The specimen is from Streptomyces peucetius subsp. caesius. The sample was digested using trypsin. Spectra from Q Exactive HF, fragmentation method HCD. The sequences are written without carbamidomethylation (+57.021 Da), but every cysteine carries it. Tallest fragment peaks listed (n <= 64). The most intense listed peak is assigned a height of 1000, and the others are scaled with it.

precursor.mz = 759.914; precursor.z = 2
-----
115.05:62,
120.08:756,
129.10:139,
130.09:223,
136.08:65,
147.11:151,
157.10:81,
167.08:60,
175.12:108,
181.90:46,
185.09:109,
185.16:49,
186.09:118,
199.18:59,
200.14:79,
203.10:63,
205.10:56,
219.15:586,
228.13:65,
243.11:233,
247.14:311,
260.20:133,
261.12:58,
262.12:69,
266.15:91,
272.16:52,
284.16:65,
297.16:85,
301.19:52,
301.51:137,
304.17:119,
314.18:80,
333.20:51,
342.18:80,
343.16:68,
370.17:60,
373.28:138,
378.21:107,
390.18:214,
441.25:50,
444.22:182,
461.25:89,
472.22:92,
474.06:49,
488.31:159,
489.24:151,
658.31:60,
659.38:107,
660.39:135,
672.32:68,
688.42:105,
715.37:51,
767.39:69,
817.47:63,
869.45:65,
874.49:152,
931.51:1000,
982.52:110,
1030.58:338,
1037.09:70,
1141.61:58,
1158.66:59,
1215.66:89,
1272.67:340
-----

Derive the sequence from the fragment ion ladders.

From precursor m/z 759.914 and charge 2+, the neutral mass comes to 1517.813 Da.

y ions, from the C-terminus, starting at water plus a proton (19.018):
y1 147.11: +128.09 = K
y2 260.20: +113.09 = L/I
y3 373.28: +113.08 = L/I
y4 488.31: +115.03 = D
y6 688.42: +200.11 = a gap, perhaps L/I + S, or T + V
y7 817.47: +129.05 = E
y8 874.49: +57.02 = G
y9 931.51: +57.02 = G
y10 1030.58: +99.07 = V
y12 1215.66: +185.08 = a gap, perhaps A + N, or G + Q
y13 1272.67: +57.01 = G
Remainder from the last y ion to MH+: 246.15 = a gap, perhaps F + V

Starting from a proton (1.007), the b series reads from the N-terminus:
b2 247.14: +246.13 = a gap, perhaps F + V
b3 304.17: +57.03 = G
b5 489.24: +185.07 = a gap, perhaps A + N, or G + Q

Reading, N- to C-terminus: [gap 246.13]G[gap 185.07]VGGE[gap 200.11]DLLK (unresolved stretches are given as masses). L = Leu or Ile.

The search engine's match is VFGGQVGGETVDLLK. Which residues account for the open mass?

246.13: VF, 246.137 by calculation
185.07: GQ, 185.080 by calculation
200.11: TV, 200.116 by calculation
The peptide's calculated mass is 1517.809 Da.

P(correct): 99%
Marked peaks: 931.51 = y9; 120.08 = immonium F; 219.15 = a2; 1272.67 = y13; 1030.58 = y10; 247.14 = b2; 243.11 = GGQ internal; 130.09 = y1-NH3; 390.18 = FGGQ internal; 488.31 = y4; 874.49 = y8; 489.24 = b5; 147.11 = y1; 129.10 = y1-H2O; 373.28 = y3; 260.20 = y2; 304.17 = b3; 186.09 = GQ internal; 688.42 = y6; 472.22 = b5-NH3; 1215.66 = y12; 461.25 = a5; 157.10 = VG internal; 342.18 = GGQV internal; 200.14 = QV-CO internal; 262.12 = FGG internal; 343.16 = VGGE internal; 228.13 = QV internal; 817.47 = y7; 115.05 = GG internal; 1141.61 = y11-NH3; 205.10 = FG internal